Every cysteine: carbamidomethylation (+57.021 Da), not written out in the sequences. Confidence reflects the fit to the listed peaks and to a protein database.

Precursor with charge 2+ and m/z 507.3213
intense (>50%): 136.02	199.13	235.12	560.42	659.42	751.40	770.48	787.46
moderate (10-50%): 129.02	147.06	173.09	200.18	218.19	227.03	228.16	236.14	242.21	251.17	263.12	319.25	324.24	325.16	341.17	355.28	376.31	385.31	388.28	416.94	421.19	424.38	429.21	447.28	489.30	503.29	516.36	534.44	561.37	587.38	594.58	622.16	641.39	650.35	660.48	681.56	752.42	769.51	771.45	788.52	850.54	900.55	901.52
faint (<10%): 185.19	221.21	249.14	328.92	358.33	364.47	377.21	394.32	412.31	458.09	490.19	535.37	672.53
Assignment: LLQVLAGTAK - high
Modifications: none; Mass error: -0.0 ppm; Explained intensity: 43%; Cleavages seen: 9 of 9; Order not fixed by the main ion series: none
Annotation: y1 147.06, a2 199.13, y2 218.19, y3 319.25, b3 355.28, y4 376.31, y4 13C 377.21, y8++ 394.32, y5 447.28, y6 560.42, y6 13C 561.37, y7-H2O 641.39, y7 659.42, y7 13C 660.48, y8-H2O 769.51, y8-NH3 770.48, y8-NH3 13C 771.45, y8 787.46, y8 13C 788.52, b9-NH3 850.54, y9 900.55, y9 13C 901.52

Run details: Sample organism: Arabidopsis thaliana. Sample details: treatment: CLE45 peptide; material: roots; dose: 20 nM; time: 3 h treatment; extract: anti-GFP immunoprecipitate, gel lane 15-250 kDa. The protease here was trypsin. The instrument in this experiment was Orbitrap Fusion. MS2 resolution: low (0.5 m/z tolerance).